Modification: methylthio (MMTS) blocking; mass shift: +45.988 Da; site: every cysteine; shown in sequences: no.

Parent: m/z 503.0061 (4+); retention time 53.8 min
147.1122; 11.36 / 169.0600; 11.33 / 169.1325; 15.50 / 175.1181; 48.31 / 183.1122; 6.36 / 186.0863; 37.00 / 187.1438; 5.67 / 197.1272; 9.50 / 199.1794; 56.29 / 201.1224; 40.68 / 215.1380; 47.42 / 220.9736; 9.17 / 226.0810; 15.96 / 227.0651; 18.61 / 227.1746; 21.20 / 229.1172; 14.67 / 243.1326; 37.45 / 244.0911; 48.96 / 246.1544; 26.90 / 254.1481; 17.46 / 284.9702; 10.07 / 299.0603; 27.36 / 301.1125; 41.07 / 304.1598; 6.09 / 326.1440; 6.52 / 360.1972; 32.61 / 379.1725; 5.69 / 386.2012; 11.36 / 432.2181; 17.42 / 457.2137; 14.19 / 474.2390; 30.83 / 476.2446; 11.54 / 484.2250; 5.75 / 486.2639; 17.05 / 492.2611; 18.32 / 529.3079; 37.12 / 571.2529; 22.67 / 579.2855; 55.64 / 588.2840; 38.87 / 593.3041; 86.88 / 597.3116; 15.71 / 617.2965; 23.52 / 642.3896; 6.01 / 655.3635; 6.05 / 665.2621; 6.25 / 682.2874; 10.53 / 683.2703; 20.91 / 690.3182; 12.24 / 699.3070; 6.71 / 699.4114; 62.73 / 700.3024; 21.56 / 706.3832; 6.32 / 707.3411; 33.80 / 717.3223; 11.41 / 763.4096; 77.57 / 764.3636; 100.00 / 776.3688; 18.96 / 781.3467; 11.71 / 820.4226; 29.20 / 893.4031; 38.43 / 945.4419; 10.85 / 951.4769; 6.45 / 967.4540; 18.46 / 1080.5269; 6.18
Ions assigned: y1 (175.1181), y2 (246.1544), y3 (360.1972), y4 (474.2390), y5 (588.2840), y6 (717.3223), y8 (945.4419), b2 (227.1746), b8 (951.4769), b8²⁺ (476.2446), b10²⁺ (597.3116), y4-NH3 (457.2137), y5-NH3 (571.2529), y6-H2O (699.3070), y6-NH3 (700.3024), a2 (199.1794)
Peptide call: ILDEKHNTLEVENNNAR, 0.99
Chemical formula: C83H137N27O31; Calculated monoisotopic mass: 2007.9974 Da; Precursor error: -1.0 ppm; Matched intensity: 24%; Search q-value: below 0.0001; Source protein: Alpha-factor-transporting ATPase (STE6, P12866); Protein positions: 1018-1034; Neutral mass: 2007.995 Da; Order not shown by the fragments: D3-T8
Likely interfering peptide: DQGITLM[Oxidation]GR, charge 2, m/z 503.75; its peaks: b2 (244.0911), b3 (301.1125), y3 (379.1725), y4 (492.2611), y5 (593.3041), y6 (706.3832), y7 (763.4096)

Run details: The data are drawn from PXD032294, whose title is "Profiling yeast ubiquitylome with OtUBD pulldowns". The sample originates from Saccharomyces cerevisiae. Experimental condition: material: whole cell lysate, affinity pulldown eluate; medium: YPD; time: mid-exponential phase. The peptides result from digestion with trypsin. Acquisition instrument: Q Exactive.